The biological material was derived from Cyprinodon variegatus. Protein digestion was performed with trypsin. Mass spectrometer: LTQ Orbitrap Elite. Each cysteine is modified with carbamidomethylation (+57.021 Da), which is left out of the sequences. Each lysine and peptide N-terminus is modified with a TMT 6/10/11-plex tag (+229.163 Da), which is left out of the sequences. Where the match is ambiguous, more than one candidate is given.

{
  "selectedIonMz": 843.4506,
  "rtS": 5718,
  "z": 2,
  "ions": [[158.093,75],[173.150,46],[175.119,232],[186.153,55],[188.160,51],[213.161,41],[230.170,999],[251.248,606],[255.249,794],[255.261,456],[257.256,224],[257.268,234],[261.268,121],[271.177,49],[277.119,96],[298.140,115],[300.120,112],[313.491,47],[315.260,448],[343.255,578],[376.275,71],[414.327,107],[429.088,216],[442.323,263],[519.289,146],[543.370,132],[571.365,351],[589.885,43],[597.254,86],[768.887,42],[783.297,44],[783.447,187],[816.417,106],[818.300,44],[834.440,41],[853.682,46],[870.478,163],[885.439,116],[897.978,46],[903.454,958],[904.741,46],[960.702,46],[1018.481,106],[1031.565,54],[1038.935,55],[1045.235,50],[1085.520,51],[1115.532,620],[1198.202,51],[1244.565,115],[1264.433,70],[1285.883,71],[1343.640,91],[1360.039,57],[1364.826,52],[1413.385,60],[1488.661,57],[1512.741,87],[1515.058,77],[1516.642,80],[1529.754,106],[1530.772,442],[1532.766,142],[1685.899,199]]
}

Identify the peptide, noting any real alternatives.
LVEPDSPAESSGLR - 99%

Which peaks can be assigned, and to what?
{"158.093": "y1-NH3", "175.119": "y1", "230.170": "intact tag", "271.177": "y2-NH3", "298.140": "internal-PAE", "300.120": "internal-PDS", "315.260": "a1", "343.255": "b1", "414.327": "a2", "442.323": "b2", "519.289": "y5", "543.370": "a3", "571.365": "b3", "597.254": "internal-PDSPAE", "783.447": "b5", "816.417": "y8", "834.440": "parent-H2O++", "870.478": "b6", "885.439": "y9-H2O", "903.454": "y9", "1018.481": "y10", "1115.532": "y11", "1244.565": "y12", "1343.640": "y13", "1685.899": "parent"}

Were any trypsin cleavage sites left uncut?
No missed cleavages.

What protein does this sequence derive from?
Na(+)/H(+) exchange regulatory cofactor NHE-RF1 (NHERF1, A0A3Q2FX84), residues 39 to 52.

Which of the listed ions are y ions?
y1, y5, y8, y9, y10, y11, y12 and y13.